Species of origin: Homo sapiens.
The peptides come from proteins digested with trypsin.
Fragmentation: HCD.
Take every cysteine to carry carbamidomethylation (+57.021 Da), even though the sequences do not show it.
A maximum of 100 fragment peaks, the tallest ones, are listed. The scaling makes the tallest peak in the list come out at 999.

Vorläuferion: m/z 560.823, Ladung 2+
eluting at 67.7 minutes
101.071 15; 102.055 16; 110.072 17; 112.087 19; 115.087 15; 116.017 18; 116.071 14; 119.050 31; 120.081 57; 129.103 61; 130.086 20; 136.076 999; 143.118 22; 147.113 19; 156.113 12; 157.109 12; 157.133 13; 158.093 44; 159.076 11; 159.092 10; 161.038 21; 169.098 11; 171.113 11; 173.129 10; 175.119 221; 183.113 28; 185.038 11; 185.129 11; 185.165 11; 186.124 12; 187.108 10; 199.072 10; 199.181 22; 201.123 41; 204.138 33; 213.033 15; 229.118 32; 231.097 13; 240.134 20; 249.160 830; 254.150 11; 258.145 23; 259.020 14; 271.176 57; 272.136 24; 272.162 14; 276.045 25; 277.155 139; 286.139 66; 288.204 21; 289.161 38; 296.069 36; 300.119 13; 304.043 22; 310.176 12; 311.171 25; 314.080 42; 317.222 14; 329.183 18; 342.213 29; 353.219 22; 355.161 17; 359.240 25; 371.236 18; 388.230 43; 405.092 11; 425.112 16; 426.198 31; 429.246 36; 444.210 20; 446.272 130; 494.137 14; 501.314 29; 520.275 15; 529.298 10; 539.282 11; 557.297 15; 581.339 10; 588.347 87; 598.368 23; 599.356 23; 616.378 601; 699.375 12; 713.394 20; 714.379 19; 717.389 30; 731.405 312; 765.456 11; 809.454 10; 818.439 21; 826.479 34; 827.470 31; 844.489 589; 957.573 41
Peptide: YILDGISALR (prob. 99%)
Intensity explained: 79%
Bond coverage: 8 of 9
Observed mass: 1119.631 Da
Order not shown by the fragments: G5-I6
Assigned peaks: imm(R-NH3) = 112.087, imm(Y) = 136.076, internal GI-CO = 143.118, y1-H2O = 157.109, internal AL-CO = 157.133, y1-NH3 = 158.093, internal SA = 159.076, internal GI = 171.113, internal IS-CO = 173.129, y1 = 175.119, internal IS-H2O = 183.113, internal AL = 185.129, internal IS = 201.123, internal LD = 229.118, internal GIS-H2O = 240.134, a2 = 249.160, internal ISA-H2O = 254.150, internal GIS = 258.145, y2-NH3 = 271.176, internal ISA = 272.162, b2 = 277.155, internal LDG = 286.139, y2 = 288.204, internal GISA = 329.183, y3-NH3 = 342.213, y3 = 359.240, y4-NH3 = 429.246, y4 = 446.272, y6-H2O = 598.368, y6-NH3 = 599.356, y6 = 616.378, y7-H2O = 713.394, y7-NH3 = 714.379, y7 = 731.405, y8-H2O = 826.479, y8-NH3 = 827.470, y8 = 844.489, y9 = 957.573